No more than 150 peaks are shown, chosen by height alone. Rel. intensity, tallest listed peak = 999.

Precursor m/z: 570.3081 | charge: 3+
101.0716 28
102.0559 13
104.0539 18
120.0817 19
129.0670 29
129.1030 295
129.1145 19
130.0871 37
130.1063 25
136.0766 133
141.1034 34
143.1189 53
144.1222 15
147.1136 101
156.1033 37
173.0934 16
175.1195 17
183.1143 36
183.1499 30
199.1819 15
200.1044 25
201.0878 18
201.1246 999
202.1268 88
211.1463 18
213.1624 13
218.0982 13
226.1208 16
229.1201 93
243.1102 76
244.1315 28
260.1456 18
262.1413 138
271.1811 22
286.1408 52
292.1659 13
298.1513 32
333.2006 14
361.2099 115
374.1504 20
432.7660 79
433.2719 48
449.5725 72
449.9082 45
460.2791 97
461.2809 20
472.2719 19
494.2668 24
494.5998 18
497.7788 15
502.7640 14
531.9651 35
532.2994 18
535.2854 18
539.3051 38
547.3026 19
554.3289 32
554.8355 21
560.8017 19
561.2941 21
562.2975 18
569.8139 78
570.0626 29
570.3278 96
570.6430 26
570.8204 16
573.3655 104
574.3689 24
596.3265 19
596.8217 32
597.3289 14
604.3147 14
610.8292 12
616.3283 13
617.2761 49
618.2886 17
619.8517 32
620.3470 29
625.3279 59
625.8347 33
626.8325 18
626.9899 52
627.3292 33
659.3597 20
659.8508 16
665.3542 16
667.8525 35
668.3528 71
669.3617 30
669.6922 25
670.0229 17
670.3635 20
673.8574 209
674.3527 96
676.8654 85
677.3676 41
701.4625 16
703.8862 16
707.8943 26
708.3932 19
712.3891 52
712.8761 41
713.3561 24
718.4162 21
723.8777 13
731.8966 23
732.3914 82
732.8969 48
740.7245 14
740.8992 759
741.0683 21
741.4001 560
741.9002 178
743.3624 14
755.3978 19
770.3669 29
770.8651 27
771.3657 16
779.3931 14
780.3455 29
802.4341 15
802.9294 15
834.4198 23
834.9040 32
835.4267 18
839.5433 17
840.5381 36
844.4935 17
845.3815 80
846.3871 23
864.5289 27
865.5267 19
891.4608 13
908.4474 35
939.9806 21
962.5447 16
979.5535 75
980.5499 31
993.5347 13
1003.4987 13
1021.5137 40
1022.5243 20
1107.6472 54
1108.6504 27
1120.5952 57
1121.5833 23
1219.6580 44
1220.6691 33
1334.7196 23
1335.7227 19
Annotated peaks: 201.1246: a2+; 740.8992: y13++; 741.4001: y13++ M+1; 129.1030: y1-H2O+; 741.9002: y13++ M+2; 262.1413: y2+; 136.0766: imm(Y); 361.2099: y3+; 573.3655: y5+; 147.1136: y1+; 460.2791: y4+; 229.1201: b2+; 202.1268: a2+ M+1; 676.8654: y11++; 732.3914: y13-NH3++; 845.3815: b8+; 432.7660: y7++; 243.1102: int GAN; 979.5535: y8+; 668.3528: y11-NH3++; 625.3279: b11++; 1107.6472: y9+; 286.1408: b3+; 712.3891: y12++; 433.2719: y7++ M+1; 732.8969: y13-NH3++ M+1; 677.3676: y11++ M+1; 130.0871: y1-NH3+; 531.9651: y14+++; 625.8347: b11++ M+1; 554.3289: y9++; 619.8517: y10++; 980.5499: y8+ M+1; 129.0670: int GA; 244.1315: y2-H2O+; 101.0716: int GA-CO; 1108.6504: y9+ M+1; 864.5289: y7+; 130.1063: y1-H2O+ M+1; 494.2668: y13+++; 574.3689: y5+ M+1; 846.3871: b8+ M+1; 731.8966: y13-H2O++; 1334.7196: y11-H2O+; 554.8355: y9++ M+1; 374.1504: int GANM; 461.2809: y4+ M+1; 1335.7227: y11-H2O+ M+1; 865.5267: y7+ M+1; 532.2994: y14+++ M+1; 494.5998: y13+++ M+1; 104.0539: imm(M); 260.1456: int MK; 701.4625: y6+; 292.1659: int YK; 213.1624: int IV
Sequence: DIGANMKDYKIVVDK
Reliability: secure, 99%
Mods: none
Formula: C75H125N19O24S
Calculated mass: 1707.8866 Da
Precursor mass error: +9.3 ppm
Matched intensity: 67%
Bond coverage: 14 of 14
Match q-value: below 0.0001
Precursor neutral mass: 1707.902 Da

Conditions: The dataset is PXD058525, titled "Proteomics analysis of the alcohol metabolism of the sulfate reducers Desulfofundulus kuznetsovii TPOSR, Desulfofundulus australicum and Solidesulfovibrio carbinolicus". The sample: material: cells; genotype: wild type; treatment: electron donor: ethanol; dose: 20 mM; medium: sulfate basal medium with cobalt and vitamin B12; time: mid-exponential phase. Peptides were produced with trypsin as the protease. The peptide ions were fragmented by HCD; the mass spectrometer was Orbitrap Exploris 480.